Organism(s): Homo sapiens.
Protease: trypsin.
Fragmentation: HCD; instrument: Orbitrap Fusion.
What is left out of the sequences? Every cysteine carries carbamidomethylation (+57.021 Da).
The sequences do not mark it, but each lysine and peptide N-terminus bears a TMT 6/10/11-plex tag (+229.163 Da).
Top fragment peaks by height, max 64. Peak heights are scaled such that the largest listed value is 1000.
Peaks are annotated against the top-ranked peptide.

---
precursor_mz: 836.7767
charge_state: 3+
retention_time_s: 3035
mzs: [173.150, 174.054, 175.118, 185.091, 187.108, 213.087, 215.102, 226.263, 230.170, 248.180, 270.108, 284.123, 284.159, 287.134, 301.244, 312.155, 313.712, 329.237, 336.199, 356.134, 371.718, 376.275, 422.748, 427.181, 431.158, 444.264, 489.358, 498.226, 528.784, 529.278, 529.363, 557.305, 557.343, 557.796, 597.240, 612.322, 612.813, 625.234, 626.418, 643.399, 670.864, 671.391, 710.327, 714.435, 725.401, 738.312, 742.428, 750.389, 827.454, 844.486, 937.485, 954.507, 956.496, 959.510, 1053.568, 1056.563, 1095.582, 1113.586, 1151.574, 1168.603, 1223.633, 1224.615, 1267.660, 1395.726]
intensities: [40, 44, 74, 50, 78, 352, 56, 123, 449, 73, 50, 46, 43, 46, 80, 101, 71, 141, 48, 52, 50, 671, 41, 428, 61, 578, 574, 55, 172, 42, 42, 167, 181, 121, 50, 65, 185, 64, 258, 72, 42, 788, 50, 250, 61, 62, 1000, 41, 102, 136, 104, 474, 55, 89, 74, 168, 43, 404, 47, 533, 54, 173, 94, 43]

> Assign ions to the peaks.
y1 +K at 376.275; y2 +L at 489.358; y3 +H at 626.418; y3 2+ at 313.712; y4 +W[Dioxidation] at 844.486; y4 2+ at 422.748; y5 +D at 959.510; y6 +P at 1056.563; y6 2+ at 528.784; y7 +G at 1113.586; y9 2+ +VQ at 670.864; b1 +V at 329.237; b2 +D at 444.264; b3 +I at 557.343; b4 +N at 671.391; b5 +A at 742.428; b7 +PD at 954.507; b8 +V at 1053.568; b9 +D at 1168.603; b10 +V at 1267.660; b11 +Q at 1395.726; y4-NH3 at 827.454; y7-H2O at 1095.582; y8-H2O at 1223.633; y8-NH3 at 1224.615; y8-H2O 2+ at 612.322; y8-NH3 2+ at 612.813; b5-NH3 at 725.401; b7-NH3 at 937.485; b9-NH3 at 1151.574; a1 at 301.244; a4 at 643.399; a5 at 714.435; int. PD-CO at 185.091; int. DV-CO at 187.108; int. PD at 213.087; int. DV at 215.102; int. GPD at 270.108; int. APD at 284.123; int. PDV at 312.155; int. W[Dioxidation]H at 356.134; int. PDVD at 427.181; int. PDW[Dioxidation] at 431.158; intact tag at 230.170

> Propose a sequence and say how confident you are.
VDINAPDVDVQGPDW[Dioxidation]HLK [very likely, 90%]

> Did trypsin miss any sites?
Missed sites: 0.

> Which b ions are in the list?
b1, b2, b3, b4, b5, b7, b8, b9, b10 and b11.

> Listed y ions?
y1, y2, y3, y4, y5, y6, y7 and y9.